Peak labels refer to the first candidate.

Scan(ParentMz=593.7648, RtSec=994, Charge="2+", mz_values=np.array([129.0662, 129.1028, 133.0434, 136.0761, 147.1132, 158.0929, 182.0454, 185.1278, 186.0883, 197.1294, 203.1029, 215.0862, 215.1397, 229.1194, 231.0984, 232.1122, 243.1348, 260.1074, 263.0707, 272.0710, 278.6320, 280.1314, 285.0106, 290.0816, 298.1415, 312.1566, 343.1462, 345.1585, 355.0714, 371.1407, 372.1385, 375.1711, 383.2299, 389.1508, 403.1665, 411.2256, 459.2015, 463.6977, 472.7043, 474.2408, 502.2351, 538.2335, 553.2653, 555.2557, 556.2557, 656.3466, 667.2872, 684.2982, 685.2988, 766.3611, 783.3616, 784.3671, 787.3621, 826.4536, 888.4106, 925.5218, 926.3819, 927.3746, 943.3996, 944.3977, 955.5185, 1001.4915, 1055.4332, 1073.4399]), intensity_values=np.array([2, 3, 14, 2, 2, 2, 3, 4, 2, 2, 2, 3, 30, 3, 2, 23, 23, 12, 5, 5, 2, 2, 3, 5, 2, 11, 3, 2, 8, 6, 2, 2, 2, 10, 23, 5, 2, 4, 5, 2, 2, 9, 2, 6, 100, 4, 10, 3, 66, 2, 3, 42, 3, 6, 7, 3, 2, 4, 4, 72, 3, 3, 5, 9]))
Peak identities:
mz,ion
133.0434,immonium C(cam)
185.1278,y1
215.1397,a2
229.1194,VE internal
232.1122,C[Carbamidomethyl]V-CO internal
243.1348,b2
260.1074,C[Carbamidomethyl]V internal
272.0710,EC[Carbamidomethyl]-H2O internal
278.6320,y4++
290.0816,EC[Carbamidomethyl] internal
345.1585,y2
371.1407,EC[Carbamidomethyl]V-H2O internal
375.1711,a3
389.1508,EC[Carbamidomethyl]V internal
403.1665,b3
459.2015,y3
463.6977,y7-H2O++
472.7043,y7++
474.2408,a4
502.2351,b4
556.2557,y4
667.2872,y5-H2O
685.2988,y5
766.3611,y6-H2O
784.3671,y6
926.3819,y7-H2O
927.3746,y7-NH3
944.3977,y7
1055.4332,y8-H2O
1073.4399,y8
Shortlist: {"LEC[Carbamidomethyl]VEPNC[Carbamidomethyl]R[Label:13C(6)15N(4)]": "99%"}
Formula: C40[13C]6H77N11[15N]4O17S2
Monoisotopic mass: 1185.5146 Da
Precursor mass error: +0.4 ppm
Backbone bonds with an ion: 8 of 8
Observed mass: 1185.515 Da
Order not fixed by the main ion series: none

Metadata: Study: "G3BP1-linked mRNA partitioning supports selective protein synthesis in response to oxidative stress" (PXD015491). The analysed material came from Homo sapiens. Sample details: strain: PC-3; material: cells; extract: streptavidin pull-down of APEX-biotinylated proteins; silac mix: light empty-vector APEX control and heavy APEX-G3BP1. Proteolysis was carried out with trypsin. Spectra from Orbitrap Fusion Lumos, fragmentation method HCD.